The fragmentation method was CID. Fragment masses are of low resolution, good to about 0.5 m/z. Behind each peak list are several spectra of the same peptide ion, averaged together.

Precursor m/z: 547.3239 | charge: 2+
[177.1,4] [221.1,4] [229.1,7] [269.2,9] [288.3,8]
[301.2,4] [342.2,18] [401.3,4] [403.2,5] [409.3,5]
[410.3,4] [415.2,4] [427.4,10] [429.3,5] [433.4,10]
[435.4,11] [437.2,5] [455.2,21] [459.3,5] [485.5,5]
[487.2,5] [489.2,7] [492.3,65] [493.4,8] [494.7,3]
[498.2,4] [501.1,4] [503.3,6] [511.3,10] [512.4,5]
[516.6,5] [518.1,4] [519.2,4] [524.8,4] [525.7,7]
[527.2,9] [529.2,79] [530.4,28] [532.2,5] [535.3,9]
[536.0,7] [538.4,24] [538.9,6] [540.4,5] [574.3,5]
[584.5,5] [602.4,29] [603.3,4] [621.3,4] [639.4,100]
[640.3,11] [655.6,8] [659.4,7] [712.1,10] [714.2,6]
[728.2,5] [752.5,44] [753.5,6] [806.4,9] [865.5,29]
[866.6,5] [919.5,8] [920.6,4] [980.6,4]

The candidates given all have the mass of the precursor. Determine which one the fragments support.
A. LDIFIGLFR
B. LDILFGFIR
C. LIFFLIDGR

The answer is B.

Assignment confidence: high, 99%
Assigned peaks: y5 (639.4), y4 (492.3), y6 (752.5), y7 (865.5), b5 (602.4), p-H2O^2+ (538.4), b4 (455.2), b3 (342.2), y5 M+1 (640.3), y3 (435.4), y7^2+ (433.4), b7 (806.4), y2 (288.3), y4 M+1 (493.4), b8 (919.5), b2 (229.1), b6 (659.4), y6 M+1 (753.5), y7 M+1 (866.6), b4-H2O (437.2), b5 M+1 (603.3), y8 (980.6), b8 M+1 (920.6)